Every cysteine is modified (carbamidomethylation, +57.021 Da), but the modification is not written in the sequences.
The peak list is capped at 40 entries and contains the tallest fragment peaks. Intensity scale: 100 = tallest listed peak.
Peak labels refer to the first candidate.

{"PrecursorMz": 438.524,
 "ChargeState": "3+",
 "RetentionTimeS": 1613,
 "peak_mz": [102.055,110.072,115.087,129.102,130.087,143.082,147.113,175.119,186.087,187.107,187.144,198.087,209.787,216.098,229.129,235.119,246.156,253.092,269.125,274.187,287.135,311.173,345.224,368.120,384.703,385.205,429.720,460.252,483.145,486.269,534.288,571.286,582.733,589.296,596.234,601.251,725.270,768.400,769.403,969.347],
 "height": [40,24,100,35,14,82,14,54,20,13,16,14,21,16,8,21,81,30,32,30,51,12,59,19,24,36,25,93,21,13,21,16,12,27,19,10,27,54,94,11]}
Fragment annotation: 175.119 is y1 +R | 246.156 is y2 +A | 345.224 is y3 +V | 460.252 is y4 +D | 589.296 is y5 +E | 596.234 is b5 | 725.270 is b6 +E | 969.347 is b8 +ED | 229.129 is y2-NH3 | 571.286 is y5-H2O | 368.120 is internal-DHD | 483.145 is internal-DHDD | 102.055 is imm E | 110.072 is imm H
Ranked matches:
  IDHDDEEDVAR (near certain)
Mods: none | Chemical formula: C52H80N16O24 | Calculated monoisotopic mass: 1312.5531 Da | Matched intensity: 38% | Bonds covered: 6 of 10 | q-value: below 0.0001 | Protein: Divalent metal cation transporter (BSQ49_10330, A0A3S6QR63) | Organism: Liquorilactobacillus hordei | Precursor neutral mass: 1312.550 Da | Order taken from the database: I1-D5

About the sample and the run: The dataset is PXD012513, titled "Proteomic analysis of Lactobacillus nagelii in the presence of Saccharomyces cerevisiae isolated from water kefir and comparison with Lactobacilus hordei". Recorded for this sample: organism: Liquorilactobacillus hordei; strain: TMW 1.1822; material: whole culture cells; treatment: none (single culture); time: 10 hour; medium: water kefir medium. Digest: trypsin. MS instrument: Q Exactive HF | fragmentation: HCD.